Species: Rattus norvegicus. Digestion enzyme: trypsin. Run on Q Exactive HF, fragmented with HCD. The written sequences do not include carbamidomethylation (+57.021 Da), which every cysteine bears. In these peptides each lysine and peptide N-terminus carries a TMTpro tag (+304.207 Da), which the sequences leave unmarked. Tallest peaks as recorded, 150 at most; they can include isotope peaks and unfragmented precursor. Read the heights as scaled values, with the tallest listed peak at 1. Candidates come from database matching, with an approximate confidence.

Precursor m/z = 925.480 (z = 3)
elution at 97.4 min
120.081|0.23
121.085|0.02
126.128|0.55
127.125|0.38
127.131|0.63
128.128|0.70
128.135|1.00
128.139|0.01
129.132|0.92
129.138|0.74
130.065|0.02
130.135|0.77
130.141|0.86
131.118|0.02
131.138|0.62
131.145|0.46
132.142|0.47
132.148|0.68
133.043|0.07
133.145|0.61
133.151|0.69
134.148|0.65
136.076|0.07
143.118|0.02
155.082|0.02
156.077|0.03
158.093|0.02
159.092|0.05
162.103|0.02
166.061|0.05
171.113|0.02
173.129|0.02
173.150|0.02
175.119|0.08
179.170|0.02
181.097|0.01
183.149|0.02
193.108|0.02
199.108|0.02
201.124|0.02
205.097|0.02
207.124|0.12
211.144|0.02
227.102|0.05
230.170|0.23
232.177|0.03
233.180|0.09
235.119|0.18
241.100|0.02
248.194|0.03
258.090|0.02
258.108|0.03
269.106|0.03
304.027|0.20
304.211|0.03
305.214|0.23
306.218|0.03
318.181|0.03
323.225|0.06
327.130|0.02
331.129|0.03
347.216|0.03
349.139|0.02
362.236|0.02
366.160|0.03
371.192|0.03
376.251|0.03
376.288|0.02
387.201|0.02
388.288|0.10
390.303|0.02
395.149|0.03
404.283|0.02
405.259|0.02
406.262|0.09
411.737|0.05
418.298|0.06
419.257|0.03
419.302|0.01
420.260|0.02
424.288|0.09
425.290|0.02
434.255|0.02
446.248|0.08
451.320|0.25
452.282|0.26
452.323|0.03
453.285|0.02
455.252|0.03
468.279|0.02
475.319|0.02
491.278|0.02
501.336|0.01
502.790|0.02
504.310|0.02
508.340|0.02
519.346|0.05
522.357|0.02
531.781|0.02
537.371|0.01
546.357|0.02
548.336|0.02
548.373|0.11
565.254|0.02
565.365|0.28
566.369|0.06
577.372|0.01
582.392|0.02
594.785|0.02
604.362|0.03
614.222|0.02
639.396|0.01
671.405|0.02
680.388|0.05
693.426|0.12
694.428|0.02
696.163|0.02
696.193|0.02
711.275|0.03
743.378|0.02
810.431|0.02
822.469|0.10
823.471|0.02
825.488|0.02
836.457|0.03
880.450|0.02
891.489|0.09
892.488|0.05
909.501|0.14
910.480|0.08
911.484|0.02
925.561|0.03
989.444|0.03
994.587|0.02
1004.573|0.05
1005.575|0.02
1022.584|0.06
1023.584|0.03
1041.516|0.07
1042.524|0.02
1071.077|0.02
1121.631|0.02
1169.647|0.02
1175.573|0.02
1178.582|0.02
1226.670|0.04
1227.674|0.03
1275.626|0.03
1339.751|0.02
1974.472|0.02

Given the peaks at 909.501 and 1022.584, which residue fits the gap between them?
The distance between the peaks is 113.083, which fits the residue mass of leucine or isoleucine (L/I), 113.084.

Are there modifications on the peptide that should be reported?
No, there is none to report.

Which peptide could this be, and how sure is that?
FIQESIFGLCPHMTEDNK, 99%

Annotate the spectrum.
y1 at 451.320 | y3 at 680.388 | y5 at 910.480 | y6 at 1041.516 | y7 at 1178.582 | y8 at 1275.626 | b1 at 452.282 | b2 at 565.365 | b3 at 693.426 | b4 at 822.469 | b5 at 909.501 | b6 at 1022.584 | b7 at 1169.647 | b8 at 1226.670 | b9 at 1339.751 | y2-NH3 at 548.336 | b5-H2O at 891.489 | b6-H2O at 1004.573 | a1 at 424.288 | a2 at 537.371 | a6 at 994.587 | internal-IFG at 318.181 | internal-PHM at 366.160 | internal-IQE at 371.192 | internal-CPH at 395.149 | internal-PHMTED at 711.275 | immonium F at 120.081 | immonium C(cam) at 133.043 | cleaved tag at 305.214 | tag reporter at 126.128 | tag reporter at 127.125 | tag reporter at 127.131 | tag reporter at 128.128 | tag reporter at 128.135 | tag reporter at 128.139 | tag reporter at 129.132 | tag reporter at 129.138 | tag reporter at 130.135 | tag reporter at 130.141 | tag reporter at 131.138 | tag reporter at 131.145 | tag reporter at 132.142 | tag reporter at 132.148 | tag reporter at 133.145 | tag reporter at 133.151 | tag reporter at 134.148 | immonium F isotope at 121.085 | cleaved tag isotope at 306.218 | a1 isotope at 425.290 | y1 isotope at 452.323 | b1 isotope at 453.285 | b2 isotope at 566.369 | b3 isotope at 694.428 | b4 isotope at 823.471 | b5-H2O isotope at 892.488 | y5 isotope at 911.484 | b6-H2O isotope at 1005.575 | b6 isotope at 1023.584 | y6 isotope at 1042.524 | b8 isotope at 1227.674

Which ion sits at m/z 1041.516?
The signal at m/z 1041.516 is annotated y6: the last 6 residues (MTEDNK), charge 1+.